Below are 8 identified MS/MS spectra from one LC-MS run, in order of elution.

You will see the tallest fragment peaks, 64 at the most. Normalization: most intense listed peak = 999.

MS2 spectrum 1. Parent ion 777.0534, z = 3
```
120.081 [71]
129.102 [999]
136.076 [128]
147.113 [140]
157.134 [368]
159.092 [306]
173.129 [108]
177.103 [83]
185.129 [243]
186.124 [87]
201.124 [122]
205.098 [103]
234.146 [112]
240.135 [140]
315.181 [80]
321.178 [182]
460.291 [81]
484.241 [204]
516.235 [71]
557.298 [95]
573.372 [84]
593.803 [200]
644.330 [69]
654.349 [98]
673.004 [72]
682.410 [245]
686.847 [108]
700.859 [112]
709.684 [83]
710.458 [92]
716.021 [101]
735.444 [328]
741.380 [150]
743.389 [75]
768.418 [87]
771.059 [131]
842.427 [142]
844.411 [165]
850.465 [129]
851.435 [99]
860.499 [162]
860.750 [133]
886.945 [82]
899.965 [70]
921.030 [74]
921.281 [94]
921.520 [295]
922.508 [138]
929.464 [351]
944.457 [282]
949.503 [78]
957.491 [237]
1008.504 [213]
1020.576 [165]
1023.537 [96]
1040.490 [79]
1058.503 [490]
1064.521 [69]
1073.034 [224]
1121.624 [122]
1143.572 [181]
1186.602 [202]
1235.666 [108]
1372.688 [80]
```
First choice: ALEKDASELWKESTSGIYSSK
Conf.: 90%
Explained intensity: 64% | Cleavages seen: 17 of 20 | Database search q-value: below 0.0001 | Precursor neutral mass: 2328.138 Da
Matched peaks: [(129.102, "y(1)-H2O"), (136.076, "immonium Y"), (147.113, "y(1)"), (157.134, "a(2)"), (159.092, "immonium W"), (185.129, "b(2)"), (234.146, "y(2)"), (315.181, "int WK"), (321.178, "y(3)"), (484.241, "y(4)"), (557.298, "b(5)"), (593.803, "y(11)++"), (654.349, "y(6)"), (686.847, "y(12)++"), (700.859, "b(12)++"), (741.380, "y(7)"), (743.389, "y(13)++"), (771.059, "parent-H2O+++"), (842.427, "y(8)"), (844.411, "b(8)"), (851.435, "y(15)++"), (886.945, "y(16)++"), (929.464, "y(9)"), (944.457, "y(17)++"), (957.491, "b(9)"), (1008.504, "y(18)++"), (1040.490, "y(10)-H2O"), (1058.503, "y(10)"), (1064.521, "y(19)-NH3++"), (1073.034, "y(19)++"), (1143.572, "b(10)"), (1186.602, "y(11)"), (1372.688, "y(12)")]

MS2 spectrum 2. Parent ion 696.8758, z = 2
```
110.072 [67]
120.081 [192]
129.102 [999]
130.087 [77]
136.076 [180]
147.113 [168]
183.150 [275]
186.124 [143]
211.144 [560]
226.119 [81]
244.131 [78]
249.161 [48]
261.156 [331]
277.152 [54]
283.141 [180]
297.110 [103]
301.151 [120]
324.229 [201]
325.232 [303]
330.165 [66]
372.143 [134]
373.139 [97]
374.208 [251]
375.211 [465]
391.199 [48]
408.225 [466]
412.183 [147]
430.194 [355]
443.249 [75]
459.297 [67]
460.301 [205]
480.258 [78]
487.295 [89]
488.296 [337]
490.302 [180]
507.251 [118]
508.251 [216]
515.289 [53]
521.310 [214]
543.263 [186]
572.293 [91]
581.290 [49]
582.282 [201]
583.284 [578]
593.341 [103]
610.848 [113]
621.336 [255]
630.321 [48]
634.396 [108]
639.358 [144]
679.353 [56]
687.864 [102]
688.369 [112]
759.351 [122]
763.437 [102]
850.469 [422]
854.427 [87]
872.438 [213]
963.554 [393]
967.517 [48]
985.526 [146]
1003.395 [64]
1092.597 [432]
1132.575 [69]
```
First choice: DGKELSEIIFNK
Conf.: 99%
Explained intensity: 51% | Cleavages seen: 11 of 11 | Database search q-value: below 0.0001 | Precursor neutral mass: 1391.737 Da
Matched peaks: [(120.081, "immonium F"), (129.102, "y(1)-H2O"), (130.087, "y(1)-NH3"), (147.113, "y(1)"), (186.124, "int GK"), (244.131, "y(2)-NH3"), (261.156, "y(2)"), (283.141, "b(3)-H2O"), (301.151, "b(3)"), (330.165, "int ELS"), (391.199, "y(3)-NH3"), (408.225, "y(3)"), (412.183, "b(4)-H2O"), (430.194, "b(4)"), (443.249, "int LSEI"), (521.310, "y(4)"), (610.848, "y(10)++"), (634.396, "y(5)"), (639.358, "y(11)++"), (687.864, "parent-H2O++"), (688.369, "parent-H2O++ 13C"), (759.351, "b(7)"), (763.437, "y(6)"), (850.469, "y(7)"), (854.427, "b(8)-H2O"), (872.438, "b(8)"), (963.554, "y(8)"), (967.517, "b(9)-H2O"), (985.526, "b(9)"), (1092.597, "y(9)")]

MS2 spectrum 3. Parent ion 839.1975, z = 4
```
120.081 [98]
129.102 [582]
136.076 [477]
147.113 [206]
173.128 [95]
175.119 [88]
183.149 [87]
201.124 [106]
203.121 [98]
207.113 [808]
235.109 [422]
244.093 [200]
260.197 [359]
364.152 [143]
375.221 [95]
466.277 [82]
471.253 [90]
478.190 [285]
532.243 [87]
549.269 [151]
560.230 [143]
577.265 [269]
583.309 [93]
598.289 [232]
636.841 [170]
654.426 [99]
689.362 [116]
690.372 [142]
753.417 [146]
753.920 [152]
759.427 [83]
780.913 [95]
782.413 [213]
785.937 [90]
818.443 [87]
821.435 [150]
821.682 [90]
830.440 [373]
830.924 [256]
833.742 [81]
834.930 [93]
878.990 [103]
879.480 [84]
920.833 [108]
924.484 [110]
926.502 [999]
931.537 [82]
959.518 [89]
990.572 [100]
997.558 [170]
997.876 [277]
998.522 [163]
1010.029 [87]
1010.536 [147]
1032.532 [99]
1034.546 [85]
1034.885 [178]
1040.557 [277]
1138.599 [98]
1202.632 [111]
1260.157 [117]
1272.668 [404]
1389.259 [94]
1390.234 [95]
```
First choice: AYENVPLYKEKFDSVGLKPEDIKSLDDLK
Conf.: 99%
Explained intensity: 70% | Cleavages seen: 16 of 28 | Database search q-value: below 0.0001 | Precursor neutral mass: 3352.761 Da
Matched peaks: [(120.081, "immonium F"), (129.102, "y(1)-H2O"), (136.076, "immonium Y"), (147.113, "y(1)"), (173.128, "int SL-CO"), (201.124, "int SL"), (207.113, "a(2)"), (235.109, "b(2)"), (244.093, "int EN"), (260.197, "y(2)"), (364.152, "b(3)"), (375.221, "y(3)"), (466.277, "y(8)++"), (478.190, "b(4)"), (549.269, "a(5)"), (560.230, "b(5)-NH3"), (577.265, "b(5)"), (583.309, "int PEDIK"), (636.841, "y(11)++"), (690.372, "y(6)"), (785.937, "y(14)++"), (821.435, "y(28)++++"), (821.682, "y(28)++++ 13C"), (834.930, "parent-NH3++++"), (878.990, "y(16)++"), (926.502, "y(24)+++"), (931.537, "y(8)"), (959.518, "y(25)+++"), (997.558, "y(26)+++"), (1010.029, "y(18)++"), (1010.536, "y(18)++ 13C"), (1032.532, "b(18)-H2O++"), (1040.557, "y(27)+++"), (1138.599, "y(20)++"), (1202.632, "y(21)++"), (1260.157, "b(22)-NH3++"), (1272.668, "y(11)"), (1389.259, "y(24)++")]

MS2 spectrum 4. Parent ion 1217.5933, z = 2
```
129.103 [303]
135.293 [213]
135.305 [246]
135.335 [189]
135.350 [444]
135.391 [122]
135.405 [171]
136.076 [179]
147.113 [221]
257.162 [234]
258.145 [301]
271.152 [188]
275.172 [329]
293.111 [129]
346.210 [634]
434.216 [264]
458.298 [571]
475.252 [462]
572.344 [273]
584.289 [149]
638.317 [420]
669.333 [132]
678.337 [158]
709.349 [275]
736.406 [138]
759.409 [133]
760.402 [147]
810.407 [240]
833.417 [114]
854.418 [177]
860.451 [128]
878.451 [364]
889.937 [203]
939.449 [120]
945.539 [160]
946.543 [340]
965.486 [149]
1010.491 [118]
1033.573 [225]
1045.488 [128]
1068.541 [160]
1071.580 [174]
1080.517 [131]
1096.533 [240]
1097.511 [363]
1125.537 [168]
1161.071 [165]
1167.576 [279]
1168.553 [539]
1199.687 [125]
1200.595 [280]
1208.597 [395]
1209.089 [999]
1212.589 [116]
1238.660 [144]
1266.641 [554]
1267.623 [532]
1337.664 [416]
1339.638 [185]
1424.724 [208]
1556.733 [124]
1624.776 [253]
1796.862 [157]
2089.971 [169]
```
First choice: NRYPFTVSMAVASAETAYEAQK
Conf.: 99%
Explained intensity: 67% | Cleavages seen: 18 of 21 | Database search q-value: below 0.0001 | Precursor neutral mass: 2433.172 Da
Matched peaks: [(129.103, "y(1)-H2O"), (136.076, "immonium Y"), (147.113, "y(1)"), (257.162, "y(2)-H2O"), (258.145, "y(2)-NH3"), (271.152, "b(2)"), (275.172, "y(2)"), (346.210, "y(3)"), (434.216, "b(3)"), (475.252, "y(4)"), (638.317, "y(5)"), (669.333, "b(12)++"), (678.337, "b(5)"), (709.349, "y(6)"), (810.407, "y(7)"), (854.418, "b(16)-H2O++"), (860.451, "b(7)-H2O"), (878.451, "b(7)"), (889.937, "b(17)-H2O++"), (939.449, "y(8)"), (965.486, "b(8)"), (1010.491, "y(9)"), (1068.541, "a(9)"), (1080.517, "b(20)++"), (1096.533, "b(9)"), (1097.511, "y(10)"), (1167.576, "b(10)"), (1168.553, "y(11)"), (1208.597, "parent-H2O++"), (1209.089, "parent-NH3++"), (1266.641, "b(11)"), (1267.623, "y(12)"), (1337.664, "b(12)"), (1424.724, "b(13)"), (1556.733, "y(15)"), (1624.776, "b(15)"), (1796.862, "b(17)")]

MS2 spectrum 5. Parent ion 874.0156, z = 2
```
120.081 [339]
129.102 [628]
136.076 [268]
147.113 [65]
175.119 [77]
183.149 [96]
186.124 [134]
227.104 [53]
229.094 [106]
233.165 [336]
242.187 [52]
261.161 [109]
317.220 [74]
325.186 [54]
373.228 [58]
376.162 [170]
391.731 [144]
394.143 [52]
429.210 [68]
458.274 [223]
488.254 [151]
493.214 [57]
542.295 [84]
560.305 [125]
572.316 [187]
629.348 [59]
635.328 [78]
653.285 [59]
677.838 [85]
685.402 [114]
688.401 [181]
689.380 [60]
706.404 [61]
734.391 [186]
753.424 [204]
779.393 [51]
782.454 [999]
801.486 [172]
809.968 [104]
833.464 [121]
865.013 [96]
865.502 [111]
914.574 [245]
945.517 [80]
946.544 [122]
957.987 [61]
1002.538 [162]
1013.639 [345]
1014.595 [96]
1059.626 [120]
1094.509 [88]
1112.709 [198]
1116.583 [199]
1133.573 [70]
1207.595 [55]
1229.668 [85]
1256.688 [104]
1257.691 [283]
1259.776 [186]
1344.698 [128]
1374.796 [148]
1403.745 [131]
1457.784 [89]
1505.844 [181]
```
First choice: KIMDFVVLLKNEGIK
Conf.: 99%
Explained intensity: 47% | Cleavages seen: 12 of 14 | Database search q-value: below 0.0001 | Precursor neutral mass: 1746.017 Da
Matched peaks: [(120.081, "immonium F"), (129.102, "y(1)-H2O"), (147.113, "y(1)"), (242.187, "b(2)"), (317.220, "y(3)"), (373.228, "b(3)"), (394.143, "int MDF"), (429.210, "int KNEG"), (488.254, "b(4)"), (493.214, "int MDFV"), (542.295, "y(5)-H2O"), (560.305, "y(5)"), (635.328, "b(5)"), (688.401, "y(6)"), (734.391, "b(6)"), (753.424, "y(13)++"), (801.486, "y(7)"), (809.968, "y(14)++"), (833.464, "b(7)"), (865.013, "parent-H2O++"), (865.502, "parent-NH3++"), (914.574, "y(8)"), (946.544, "b(8)"), (1013.639, "y(9)"), (1059.626, "b(9)"), (1112.709, "y(10)"), (1259.776, "y(11)"), (1374.796, "y(12)"), (1505.844, "y(13)")]
Probable co-eluting peptide: IFNGAGKPLDGGPEIIAEEKLDINGYPLNPVSR, charge 4, m/z 874.21; its peaks: y(1) 175.119, b(2) 261.161, y(4) 458.274, y(5) 572.316, y(6) 685.402, y(7) 782.454, y(8) 945.517, y(9) 1002.538, y(10) 1116.583, y(11) 1229.668, y(12) 1344.698, y(13) 1457.784

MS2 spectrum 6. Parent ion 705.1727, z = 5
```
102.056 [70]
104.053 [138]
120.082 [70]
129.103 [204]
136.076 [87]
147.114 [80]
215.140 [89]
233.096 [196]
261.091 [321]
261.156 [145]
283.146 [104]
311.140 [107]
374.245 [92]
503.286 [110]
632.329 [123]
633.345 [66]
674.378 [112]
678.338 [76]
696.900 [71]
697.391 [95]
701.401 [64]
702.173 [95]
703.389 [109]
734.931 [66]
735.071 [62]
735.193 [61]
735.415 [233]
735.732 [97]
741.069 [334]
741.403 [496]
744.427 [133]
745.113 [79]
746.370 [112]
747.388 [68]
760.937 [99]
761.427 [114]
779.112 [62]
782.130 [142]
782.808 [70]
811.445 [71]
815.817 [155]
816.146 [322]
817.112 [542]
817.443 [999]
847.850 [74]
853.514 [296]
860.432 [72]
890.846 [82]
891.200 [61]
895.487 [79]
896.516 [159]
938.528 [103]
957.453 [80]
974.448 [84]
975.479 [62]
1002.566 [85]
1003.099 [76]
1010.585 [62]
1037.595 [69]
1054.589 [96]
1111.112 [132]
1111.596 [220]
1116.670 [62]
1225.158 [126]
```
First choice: YFIKETKLQDEIERILSNIDVNNNEELNK
Conf.: 90%
Explained intensity: 46% | Cleavages seen: 12 of 28 | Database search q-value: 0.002 | Precursor neutral mass: 3520.827 Da
Matched peaks: [(102.056, "immonium E"), (120.082, "immonium F"), (129.103, "y(1)-H2O"), (136.076, "immonium Y"), (147.114, "y(1)"), (261.156, "y(2)"), (283.146, "a(2)"), (311.140, "b(2)"), (374.245, "y(3)"), (503.286, "y(4)"), (632.329, "y(5)"), (741.069, "b(18)+++"), (741.403, "b(18)+++ 13C"), (746.370, "y(6)"), (817.112, "b(20)+++"), (817.443, "b(20)+++ 13C"), (860.432, "y(7)"), (974.448, "y(8)"), (1010.585, "b(16)++"), (1111.112, "b(18)++"), (1225.158, "b(20)++")]

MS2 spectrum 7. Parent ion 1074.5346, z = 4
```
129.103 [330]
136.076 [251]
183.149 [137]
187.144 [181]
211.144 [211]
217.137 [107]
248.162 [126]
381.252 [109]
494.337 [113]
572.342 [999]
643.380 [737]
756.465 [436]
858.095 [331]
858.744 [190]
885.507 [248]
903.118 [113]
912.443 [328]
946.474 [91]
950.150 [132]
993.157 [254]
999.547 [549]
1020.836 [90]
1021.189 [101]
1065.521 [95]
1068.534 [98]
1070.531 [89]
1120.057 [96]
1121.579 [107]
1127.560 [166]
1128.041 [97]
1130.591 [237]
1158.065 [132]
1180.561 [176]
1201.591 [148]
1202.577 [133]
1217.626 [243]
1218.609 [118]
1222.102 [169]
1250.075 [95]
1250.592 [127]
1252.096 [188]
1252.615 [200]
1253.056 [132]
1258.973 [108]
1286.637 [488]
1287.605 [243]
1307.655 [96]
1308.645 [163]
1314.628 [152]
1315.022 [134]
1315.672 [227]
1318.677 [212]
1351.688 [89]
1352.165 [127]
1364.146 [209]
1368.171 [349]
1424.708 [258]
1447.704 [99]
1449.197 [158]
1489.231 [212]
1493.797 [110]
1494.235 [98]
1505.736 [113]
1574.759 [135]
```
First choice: IMKNLADEIKSMYEYRESLQEYLETSMNEIAPNLTK
Conf.: 90%
Explained intensity: 60% | Cleavages seen: 15 of 35 | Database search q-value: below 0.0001 | Precursor neutral mass: 4294.109 Da
Matched peaks: [(129.103, "y(1)-H2O"), (136.076, "immonium Y"), (217.137, "a(2)"), (248.162, "y(2)"), (572.342, "y(5)"), (643.380, "y(6)"), (756.465, "y(7)"), (858.095, "b(21)+++"), (885.507, "y(8)"), (912.443, "b(22)+++"), (950.150, "b(23)+++"), (993.157, "b(24)+++"), (999.547, "y(9)"), (1127.560, "y(28)+++"), (1130.591, "y(10)"), (1158.065, "b(19)++"), (1180.561, "b(29)+++"), (1217.626, "y(11)"), (1222.102, "b(20)++"), (1286.637, "b(21)++"), (1318.677, "y(12)"), (1368.171, "b(22)++"), (1424.708, "b(23)++"), (1447.704, "y(13)"), (1489.231, "b(24)++"), (1574.759, "b(26)-NH3++")]

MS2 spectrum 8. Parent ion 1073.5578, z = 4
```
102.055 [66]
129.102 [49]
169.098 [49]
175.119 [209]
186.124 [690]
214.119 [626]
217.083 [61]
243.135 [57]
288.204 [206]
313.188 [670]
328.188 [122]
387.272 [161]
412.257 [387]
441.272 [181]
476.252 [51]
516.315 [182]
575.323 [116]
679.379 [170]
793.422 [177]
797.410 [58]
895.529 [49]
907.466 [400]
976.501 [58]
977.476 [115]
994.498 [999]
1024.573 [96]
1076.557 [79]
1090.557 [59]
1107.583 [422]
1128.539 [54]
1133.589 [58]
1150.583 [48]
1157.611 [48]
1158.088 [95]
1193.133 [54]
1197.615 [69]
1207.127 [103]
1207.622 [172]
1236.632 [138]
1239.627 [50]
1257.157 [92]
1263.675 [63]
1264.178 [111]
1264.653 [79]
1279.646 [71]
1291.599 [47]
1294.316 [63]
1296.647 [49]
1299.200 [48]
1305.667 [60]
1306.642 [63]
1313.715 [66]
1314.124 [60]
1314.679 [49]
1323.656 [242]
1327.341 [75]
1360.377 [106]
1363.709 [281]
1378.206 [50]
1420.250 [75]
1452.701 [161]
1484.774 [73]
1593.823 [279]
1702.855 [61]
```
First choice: NVVVYPYAHLSSDLGSPATAKEILAEIESELSNNYEVLR
Conf.: 99%
Explained intensity: 76% | Cleavages seen: 21 of 38 | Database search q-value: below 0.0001 | Precursor neutral mass: 4290.202 Da
Matched peaks: [(102.055, "immonium E"), (169.098, "int PA"), (175.119, "y(1)"), (186.124, "a(2)"), (214.119, "b(2)"), (217.083, "int ES"), (243.135, "int EI"), (288.204, "y(2)"), (313.188, "b(3)"), (387.272, "y(3)"), (412.257, "b(4)"), (516.315, "y(4)"), (575.323, "b(5)"), (679.379, "y(5)"), (793.422, "y(6)"), (907.466, "y(7)"), (977.476, "y(8)-NH3"), (994.498, "y(8)"), (1090.557, "y(9)-NH3"), (1107.583, "y(9)"), (1150.583, "b(22)++"), (1207.127, "b(23)++"), (1207.622, "b(23)++ 13C"), (1236.632, "y(10)"), (1239.627, "y(34)+++"), (1263.675, "b(24)++"), (1264.178, "b(24)++ 13C"), (1306.642, "y(11)-NH3"), (1323.656, "y(11)"), (1363.709, "b(26)++"), (1420.250, "b(27)++"), (1452.701, "y(12)"), (1484.774, "b(28)++"), (1702.855, "b(16)")]

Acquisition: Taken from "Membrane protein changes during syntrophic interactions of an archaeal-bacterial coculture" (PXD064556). Species listed for the study: Nitratidesulfovibrio vulgaris str. Hildenborough and Methanococcus maripaludis S2. Sample details: treatment: monoculture; material: whole cells; medium: CCMA medium, anaerobic, 37 °C; time: stationary phase. The digestion used trypsin. Run on Orbitrap Exploris 480, fragmented with HCD.